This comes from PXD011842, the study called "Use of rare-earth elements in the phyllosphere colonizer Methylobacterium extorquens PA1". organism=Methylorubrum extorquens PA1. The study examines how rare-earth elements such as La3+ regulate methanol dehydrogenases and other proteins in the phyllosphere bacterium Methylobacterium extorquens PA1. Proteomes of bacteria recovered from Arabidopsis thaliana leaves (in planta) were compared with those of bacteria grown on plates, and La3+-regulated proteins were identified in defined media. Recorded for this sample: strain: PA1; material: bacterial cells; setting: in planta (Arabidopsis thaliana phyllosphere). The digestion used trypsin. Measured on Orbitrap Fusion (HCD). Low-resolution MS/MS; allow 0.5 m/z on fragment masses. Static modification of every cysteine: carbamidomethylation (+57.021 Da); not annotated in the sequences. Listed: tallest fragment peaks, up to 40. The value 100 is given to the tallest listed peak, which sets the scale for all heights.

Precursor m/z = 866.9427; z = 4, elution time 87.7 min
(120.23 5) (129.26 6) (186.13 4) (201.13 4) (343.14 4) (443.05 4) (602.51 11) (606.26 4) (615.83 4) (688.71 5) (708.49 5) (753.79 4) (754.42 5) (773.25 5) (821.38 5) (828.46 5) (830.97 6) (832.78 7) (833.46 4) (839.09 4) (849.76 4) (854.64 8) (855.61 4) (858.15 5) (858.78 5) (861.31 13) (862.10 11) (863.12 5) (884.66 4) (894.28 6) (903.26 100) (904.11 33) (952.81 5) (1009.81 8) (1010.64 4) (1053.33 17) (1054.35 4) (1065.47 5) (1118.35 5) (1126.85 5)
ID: LKDIATIEVTEFSNVPSDYMGPDRWPALTAK
How sure: 90%
Close rivals: none close
PTMs: none | Monoisotopic mass: 3463.7334 Da | Explained intensity: 53% | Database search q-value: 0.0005 | Residues the ladder does not order: L1-E8, V9-E11, F12-S13, S17-K31
Marked peaks:
- 903.26: y16++
- 1053.33: y19++ or b19-H2O++
- 861.31: y23+++
- 602.51: y16+++
- 1009.81: y18++
- 854.64: y15++
- 830.97: b15++
- 1126.85: y20++
- 120.23: F immonium
- 952.81: y17++
- 201.13: y2-NH3
- 884.66: b8